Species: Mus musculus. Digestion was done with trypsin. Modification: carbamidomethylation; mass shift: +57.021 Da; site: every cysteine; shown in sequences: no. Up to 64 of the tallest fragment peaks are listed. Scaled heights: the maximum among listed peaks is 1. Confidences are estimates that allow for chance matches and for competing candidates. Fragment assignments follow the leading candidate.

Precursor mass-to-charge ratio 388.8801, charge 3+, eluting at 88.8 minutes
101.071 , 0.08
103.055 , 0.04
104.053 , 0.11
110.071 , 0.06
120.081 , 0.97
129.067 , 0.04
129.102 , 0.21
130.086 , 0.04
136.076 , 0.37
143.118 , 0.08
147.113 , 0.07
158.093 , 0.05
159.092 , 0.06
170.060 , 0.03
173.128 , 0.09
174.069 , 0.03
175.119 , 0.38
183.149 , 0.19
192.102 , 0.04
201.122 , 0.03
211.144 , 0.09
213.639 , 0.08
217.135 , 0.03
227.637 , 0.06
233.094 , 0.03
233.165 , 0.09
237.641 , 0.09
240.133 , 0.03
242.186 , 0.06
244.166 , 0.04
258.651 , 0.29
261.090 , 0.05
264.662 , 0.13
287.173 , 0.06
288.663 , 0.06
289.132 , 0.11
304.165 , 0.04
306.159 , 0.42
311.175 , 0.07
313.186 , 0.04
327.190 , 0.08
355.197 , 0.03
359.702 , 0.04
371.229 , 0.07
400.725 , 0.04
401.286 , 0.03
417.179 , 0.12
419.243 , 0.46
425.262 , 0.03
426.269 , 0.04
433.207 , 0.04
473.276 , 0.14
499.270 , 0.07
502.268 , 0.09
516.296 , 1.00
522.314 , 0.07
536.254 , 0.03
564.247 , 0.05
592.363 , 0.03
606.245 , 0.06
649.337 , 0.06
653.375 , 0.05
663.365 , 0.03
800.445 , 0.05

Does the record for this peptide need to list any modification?
No, nothing to report.

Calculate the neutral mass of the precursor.
By the relation M = (m/z − 1.00728) × 3, M is 1163.618 Da.

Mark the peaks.
y4 = 516.296, F immonium = 120.081, y3 = 419.243, y2 = 306.159, y1 = 175.119, y4^2 = 258.651, int PI-CO = 183.149, M immonium = 104.053, y2-NH3 = 289.132, int PI = 211.144, b4 = 502.268, b3 = 371.229, y4-NH3 = 499.270, b5 = 649.337, b2 = 242.186, int EM = 261.090, y1-NH3 = 158.093, int KEMF = 536.254, int EM-CO = 233.094, y5 = 663.365

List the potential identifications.
LKEMFPIMR [98%]

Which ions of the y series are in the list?
y1, y2, y3, y4 and y5.